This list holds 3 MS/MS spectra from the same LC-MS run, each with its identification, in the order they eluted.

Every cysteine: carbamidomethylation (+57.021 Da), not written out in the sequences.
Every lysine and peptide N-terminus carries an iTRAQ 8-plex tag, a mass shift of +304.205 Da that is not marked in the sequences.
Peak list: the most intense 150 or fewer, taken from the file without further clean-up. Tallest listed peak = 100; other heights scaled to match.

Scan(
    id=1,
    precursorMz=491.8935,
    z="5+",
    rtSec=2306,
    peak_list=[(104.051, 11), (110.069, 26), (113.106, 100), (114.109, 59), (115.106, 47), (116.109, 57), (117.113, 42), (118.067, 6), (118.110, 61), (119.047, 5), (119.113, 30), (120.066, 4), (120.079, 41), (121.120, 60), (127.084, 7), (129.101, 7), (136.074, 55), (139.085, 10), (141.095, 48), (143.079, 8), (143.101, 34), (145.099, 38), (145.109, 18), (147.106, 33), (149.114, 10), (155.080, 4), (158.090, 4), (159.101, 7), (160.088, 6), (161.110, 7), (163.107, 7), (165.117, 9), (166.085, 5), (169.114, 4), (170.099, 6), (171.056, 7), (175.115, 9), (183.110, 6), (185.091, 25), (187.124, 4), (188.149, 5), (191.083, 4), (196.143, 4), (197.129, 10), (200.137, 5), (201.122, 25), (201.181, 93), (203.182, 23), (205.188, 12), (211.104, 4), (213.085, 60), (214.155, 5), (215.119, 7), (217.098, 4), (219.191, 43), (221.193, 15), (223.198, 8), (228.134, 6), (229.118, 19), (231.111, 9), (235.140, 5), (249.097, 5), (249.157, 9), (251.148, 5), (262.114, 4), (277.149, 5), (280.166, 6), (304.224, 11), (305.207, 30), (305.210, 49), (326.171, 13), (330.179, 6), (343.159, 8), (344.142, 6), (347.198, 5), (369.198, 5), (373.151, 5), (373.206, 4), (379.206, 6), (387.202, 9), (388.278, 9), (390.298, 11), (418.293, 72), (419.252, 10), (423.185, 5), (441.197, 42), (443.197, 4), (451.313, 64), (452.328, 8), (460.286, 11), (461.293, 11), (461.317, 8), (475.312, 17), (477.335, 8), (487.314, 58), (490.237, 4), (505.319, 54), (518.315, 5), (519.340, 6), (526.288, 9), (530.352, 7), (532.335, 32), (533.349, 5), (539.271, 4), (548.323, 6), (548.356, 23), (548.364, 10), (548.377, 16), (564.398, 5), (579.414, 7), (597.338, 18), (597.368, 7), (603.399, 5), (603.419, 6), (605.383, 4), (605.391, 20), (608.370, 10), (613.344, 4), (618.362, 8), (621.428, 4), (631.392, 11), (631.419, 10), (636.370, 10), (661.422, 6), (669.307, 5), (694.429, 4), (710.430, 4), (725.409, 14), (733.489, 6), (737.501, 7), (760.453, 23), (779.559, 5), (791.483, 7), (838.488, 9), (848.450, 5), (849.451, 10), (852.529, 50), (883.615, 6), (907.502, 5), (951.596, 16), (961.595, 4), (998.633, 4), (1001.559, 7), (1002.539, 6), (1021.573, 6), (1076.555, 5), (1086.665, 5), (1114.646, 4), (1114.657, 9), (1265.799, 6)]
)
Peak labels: 175.115: y1 +R, 347.198: y3 +TA, 460.286: y4 +L, 597.338: y5 +H, 725.409: y6 +Q, 838.488: y7 +L, 280.166: y7(3+), 1001.559: y8 +Y, 737.501: b1 +K, 852.529: b2 +D, 951.596: b3 +V, 1114.657: b4 +Y, 158.090: y1-NH3, 330.179: y3-NH3, 1086.665: a4, 110.069: immonium H, 136.074: immonium Y, 305.210: whole tag, 113.106: tag reporter, 114.109: tag reporter, 115.106: tag reporter, 116.109: tag reporter, 117.113: tag reporter, 118.110: tag reporter, 119.113: tag reporter, 121.120: tag reporter
Proposed peptide: KDVYVQLYLQHLTAR, probability 0.90
Precursor mass error: +4.2 ppm
Intensity explained: 32%
Bonds covered: 11 of 14
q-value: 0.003
Observed mass: 2454.431 Da

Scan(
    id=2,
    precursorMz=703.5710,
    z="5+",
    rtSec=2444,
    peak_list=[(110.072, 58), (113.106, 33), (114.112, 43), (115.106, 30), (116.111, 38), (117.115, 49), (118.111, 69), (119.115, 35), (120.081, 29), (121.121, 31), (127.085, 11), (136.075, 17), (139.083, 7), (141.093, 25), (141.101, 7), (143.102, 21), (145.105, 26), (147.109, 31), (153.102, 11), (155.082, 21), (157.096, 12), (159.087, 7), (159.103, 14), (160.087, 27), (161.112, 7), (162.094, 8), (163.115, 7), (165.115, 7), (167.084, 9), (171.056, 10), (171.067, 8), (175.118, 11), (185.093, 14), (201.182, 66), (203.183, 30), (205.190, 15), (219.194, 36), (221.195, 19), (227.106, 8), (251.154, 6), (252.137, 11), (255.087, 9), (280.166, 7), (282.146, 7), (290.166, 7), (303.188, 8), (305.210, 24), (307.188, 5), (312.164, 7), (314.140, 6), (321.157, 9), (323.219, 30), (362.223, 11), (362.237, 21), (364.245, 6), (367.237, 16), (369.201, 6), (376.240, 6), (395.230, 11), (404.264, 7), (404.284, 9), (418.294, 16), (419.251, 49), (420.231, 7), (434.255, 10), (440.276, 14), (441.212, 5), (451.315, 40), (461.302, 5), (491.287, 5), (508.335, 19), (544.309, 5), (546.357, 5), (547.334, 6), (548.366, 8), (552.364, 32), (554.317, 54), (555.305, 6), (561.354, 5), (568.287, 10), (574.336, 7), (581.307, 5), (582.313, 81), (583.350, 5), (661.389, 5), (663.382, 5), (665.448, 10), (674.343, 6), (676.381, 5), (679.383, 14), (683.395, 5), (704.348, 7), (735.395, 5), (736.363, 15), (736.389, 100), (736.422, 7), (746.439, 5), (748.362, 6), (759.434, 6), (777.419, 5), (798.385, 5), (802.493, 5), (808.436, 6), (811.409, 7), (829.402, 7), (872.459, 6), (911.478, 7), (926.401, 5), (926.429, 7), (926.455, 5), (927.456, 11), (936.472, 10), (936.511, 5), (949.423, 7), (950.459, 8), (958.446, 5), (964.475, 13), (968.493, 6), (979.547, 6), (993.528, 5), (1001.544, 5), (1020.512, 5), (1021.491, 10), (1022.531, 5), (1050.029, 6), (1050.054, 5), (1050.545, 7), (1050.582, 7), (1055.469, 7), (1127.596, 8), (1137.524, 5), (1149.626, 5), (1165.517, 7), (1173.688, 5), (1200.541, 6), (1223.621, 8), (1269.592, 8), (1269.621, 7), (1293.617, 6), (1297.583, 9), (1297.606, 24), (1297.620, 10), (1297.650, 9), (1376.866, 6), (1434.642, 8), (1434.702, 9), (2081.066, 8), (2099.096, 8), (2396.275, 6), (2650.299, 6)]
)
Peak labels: 451.315: y1 +K, 552.364: y2 +T, 665.448: y3 +L, 802.493: y4 +H, 1173.688: y7 +ELE, 1001.544: y14(2+), 2099.096: y15 +P, 1050.054: y15(2+), 2396.275: y18 +PSI, 362.237: b1 +G, 419.251: b2 +G, 582.313: b3 +Y, 679.383: b4 +P, 736.389: b5 +G, 964.475: b7 +PM, 1021.491: b8 +G, 950.459: b24(3+), 2081.066: y15-H2O, 554.317: a3, 282.146: internal PPS, 395.230: internal PPSI, 110.072: immonium H, 136.075: immonium Y, 305.210: whole tag, 113.106: tag reporter, 114.112: tag reporter, 115.106: tag reporter, 116.111: tag reporter, 117.115: tag reporter, 118.111: tag reporter, 119.115: tag reporter, 121.121: tag reporter
Proposed peptide: GGYPGPMGPPSIPPSFRPEDELEHLTK, probability 0.90
Precursor mass error: -1.1 ppm
Intensity explained: 44%
Bonds covered: 15 of 26
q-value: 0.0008
Observed mass: 3512.819 Da

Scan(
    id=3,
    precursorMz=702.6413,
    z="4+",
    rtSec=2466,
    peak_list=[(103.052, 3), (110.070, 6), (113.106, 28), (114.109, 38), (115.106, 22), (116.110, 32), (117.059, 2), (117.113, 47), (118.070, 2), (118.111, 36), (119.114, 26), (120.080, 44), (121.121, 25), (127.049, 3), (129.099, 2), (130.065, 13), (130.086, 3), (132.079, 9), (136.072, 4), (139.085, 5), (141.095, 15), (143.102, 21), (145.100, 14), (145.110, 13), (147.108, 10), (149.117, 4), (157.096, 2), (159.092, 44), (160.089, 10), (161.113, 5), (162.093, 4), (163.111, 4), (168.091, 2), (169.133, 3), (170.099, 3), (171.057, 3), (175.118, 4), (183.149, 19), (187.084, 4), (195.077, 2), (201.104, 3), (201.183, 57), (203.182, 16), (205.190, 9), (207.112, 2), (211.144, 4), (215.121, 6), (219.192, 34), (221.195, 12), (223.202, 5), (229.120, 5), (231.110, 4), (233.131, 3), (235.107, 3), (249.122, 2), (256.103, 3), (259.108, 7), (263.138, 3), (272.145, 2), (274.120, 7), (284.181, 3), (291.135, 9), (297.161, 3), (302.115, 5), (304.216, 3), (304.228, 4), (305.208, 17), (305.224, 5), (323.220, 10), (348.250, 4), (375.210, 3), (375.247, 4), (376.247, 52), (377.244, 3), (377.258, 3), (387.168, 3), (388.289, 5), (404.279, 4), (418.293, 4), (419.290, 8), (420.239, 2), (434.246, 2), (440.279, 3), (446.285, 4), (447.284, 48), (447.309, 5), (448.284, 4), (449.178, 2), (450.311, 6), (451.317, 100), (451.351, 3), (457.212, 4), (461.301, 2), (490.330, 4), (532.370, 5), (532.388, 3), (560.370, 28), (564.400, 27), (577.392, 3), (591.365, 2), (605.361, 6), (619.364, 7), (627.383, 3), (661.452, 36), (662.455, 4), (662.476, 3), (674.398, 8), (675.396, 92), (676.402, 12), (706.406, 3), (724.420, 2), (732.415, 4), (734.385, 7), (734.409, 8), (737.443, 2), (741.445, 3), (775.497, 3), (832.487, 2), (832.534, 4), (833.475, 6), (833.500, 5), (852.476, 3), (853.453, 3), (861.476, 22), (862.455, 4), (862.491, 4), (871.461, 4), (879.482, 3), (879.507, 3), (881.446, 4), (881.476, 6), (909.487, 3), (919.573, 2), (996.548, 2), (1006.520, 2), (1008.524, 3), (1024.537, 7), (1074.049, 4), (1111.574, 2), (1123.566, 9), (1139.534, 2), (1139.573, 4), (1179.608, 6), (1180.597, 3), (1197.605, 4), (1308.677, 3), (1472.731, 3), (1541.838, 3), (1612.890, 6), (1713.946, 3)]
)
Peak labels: 451.317: y1 +K, 564.400: y2 +I, 661.452: y3 +P, 775.497: y4 +N, 376.247: b1 +A, 447.284: b2 +A, 560.370: b3 +I, 675.396: b4 +D, 861.476: b5 +W, 1123.566: b7 +FD, 1612.890: b9 +GK, 871.461: b10(2+) +E, 1074.049: b14(2+), 862.455: b10-H2O(2+), 1008.524: b13-NH3(2+), 348.250: a1, 419.290: a2, 532.370: a3, 833.475: a5, 183.149: internal PI-CO, 207.112: internal FS-CO, 211.144: internal PI, 235.107: internal FS, 449.178: internal DWF, 490.330: internal GK, 159.092: immonium W, 113.106: tag reporter, 114.109: tag reporter, 115.106: tag reporter, 116.110: tag reporter, 117.113: tag reporter, 118.111: tag reporter, 119.114: tag reporter, 121.121: tag reporter, 448.284: b2 isotope, 662.455: y3 isotope, 676.402: b4 isotope
Proposed peptide: AAIDWFDGKEFSGNPIK, probability 0.99
Precursor mass error: -2.2 ppm
Intensity explained: 55%
Bonds covered: 12 of 16
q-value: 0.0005
Observed mass: 2806.536 Da

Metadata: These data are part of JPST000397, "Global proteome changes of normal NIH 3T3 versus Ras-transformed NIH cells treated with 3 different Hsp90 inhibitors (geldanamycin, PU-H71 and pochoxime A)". Sample: Mus musculus. Sample details: material: cultured fibroblast cells; time: 24 h treatment; medium: DMEM with 10% fetal bovine serum; mixed in run: normal NIH-3T3 and Ras-transformed NIH-3T3 cells treated with vehicle (DMSO), geldanamycin, PU-H71 or pochoxime A. Protease for the digest: trypsin. Acquired on TripleTOF 5600.